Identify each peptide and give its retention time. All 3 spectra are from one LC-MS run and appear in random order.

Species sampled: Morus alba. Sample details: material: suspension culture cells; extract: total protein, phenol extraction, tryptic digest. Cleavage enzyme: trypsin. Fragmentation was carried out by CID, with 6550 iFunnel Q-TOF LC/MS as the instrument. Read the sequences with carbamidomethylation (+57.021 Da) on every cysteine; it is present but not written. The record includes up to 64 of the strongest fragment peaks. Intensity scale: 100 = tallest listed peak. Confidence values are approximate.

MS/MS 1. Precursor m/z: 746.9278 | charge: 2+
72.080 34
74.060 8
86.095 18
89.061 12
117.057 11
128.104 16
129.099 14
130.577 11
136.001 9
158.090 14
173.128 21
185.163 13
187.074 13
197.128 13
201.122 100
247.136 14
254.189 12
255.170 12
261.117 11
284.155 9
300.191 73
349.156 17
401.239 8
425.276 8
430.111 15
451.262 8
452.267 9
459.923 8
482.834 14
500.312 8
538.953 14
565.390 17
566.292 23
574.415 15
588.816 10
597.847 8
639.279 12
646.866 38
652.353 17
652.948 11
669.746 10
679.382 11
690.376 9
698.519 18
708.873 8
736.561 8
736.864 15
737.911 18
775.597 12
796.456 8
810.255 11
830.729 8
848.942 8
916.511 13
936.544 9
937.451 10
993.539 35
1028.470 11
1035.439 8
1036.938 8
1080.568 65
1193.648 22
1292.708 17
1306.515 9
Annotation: y3 = 451.26, y4 = 566.29, y5 = 679.38, y9 = 993.54, y10 = 1080.57, y11 = 1193.65, y12 = 1292.71, y12(2+) = 646.87, b2 = 201.12, b3 = 300.19, b5 = 500.31, y1-17 = 158.09, y11-17(2+) = 588.82, b9-18 = 796.46, a1 = 74.06, a2 = 173.13, prec-18(2+) = 737.91, imm V = 72.08, imm L/I = 86.10
First choice: TVVLSGGSLIDYLR
Confidence: 99%
Not ruled out: none
Elution time: 90.0 minutes

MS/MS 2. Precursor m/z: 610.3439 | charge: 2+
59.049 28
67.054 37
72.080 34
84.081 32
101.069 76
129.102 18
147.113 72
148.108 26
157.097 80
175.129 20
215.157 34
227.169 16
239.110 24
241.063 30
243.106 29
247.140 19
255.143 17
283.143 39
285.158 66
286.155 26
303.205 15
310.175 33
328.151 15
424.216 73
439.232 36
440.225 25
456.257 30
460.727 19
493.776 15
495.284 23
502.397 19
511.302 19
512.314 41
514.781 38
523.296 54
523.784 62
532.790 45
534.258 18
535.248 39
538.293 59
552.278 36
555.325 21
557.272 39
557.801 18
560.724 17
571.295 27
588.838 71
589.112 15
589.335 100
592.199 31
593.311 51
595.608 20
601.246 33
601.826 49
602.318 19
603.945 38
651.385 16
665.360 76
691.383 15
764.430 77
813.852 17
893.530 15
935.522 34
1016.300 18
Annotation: y1 = 147.11, y2 = 310.18, y3 = 424.22, y4 = 552.28, y5 = 665.36, y6 = 764.43, y7 = 935.52, b2 = 157.10, b3 = 285.16, b4 = 456.26, b5 = 555.33, y4-17 = 535.25, y8-17(2+) = 523.78, b4-17 = 439.23, b5-17 = 538.29, b6-17 = 651.39, a2 = 129.10, prec-17(2+) = 601.83, int(QN) = 243.11, imm V = 72.08, imm K-17 = 84.08
First choice: GVQK[+43.0058]VLQNYK
Confidence: 90%
Not ruled out: none
Elution time: 41.9 minutes

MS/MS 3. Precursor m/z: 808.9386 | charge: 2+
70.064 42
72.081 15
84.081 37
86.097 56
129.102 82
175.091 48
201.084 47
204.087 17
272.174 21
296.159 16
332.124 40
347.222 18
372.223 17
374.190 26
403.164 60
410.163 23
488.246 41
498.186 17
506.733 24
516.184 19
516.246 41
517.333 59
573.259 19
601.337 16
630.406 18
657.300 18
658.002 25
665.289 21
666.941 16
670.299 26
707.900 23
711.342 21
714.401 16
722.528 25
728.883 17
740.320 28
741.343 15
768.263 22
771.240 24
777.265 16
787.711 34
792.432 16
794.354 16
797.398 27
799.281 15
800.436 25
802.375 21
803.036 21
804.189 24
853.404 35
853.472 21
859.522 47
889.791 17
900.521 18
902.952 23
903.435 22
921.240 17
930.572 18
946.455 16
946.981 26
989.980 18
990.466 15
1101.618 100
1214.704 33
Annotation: y3 = 347.22, y5 = 517.33, y6 = 630.41, y9 = 859.52, y10 = 930.57, y12 = 1101.62, y13 = 1214.70, y15(2+) = 707.90, b3 = 332.12, b4 = 403.16, b5 = 516.25, b6 = 573.26, y1-18 = 129.10, b7-17 = 670.30, a2 = 175.09, prec-17(2+) = 800.44, imm K-17 = 84.08, imm L/I = 86.10
First choice: AMEAIGNAGTAIGILSK
Confidence: 99%
Not ruled out: none
Elution time: 74.8 minutes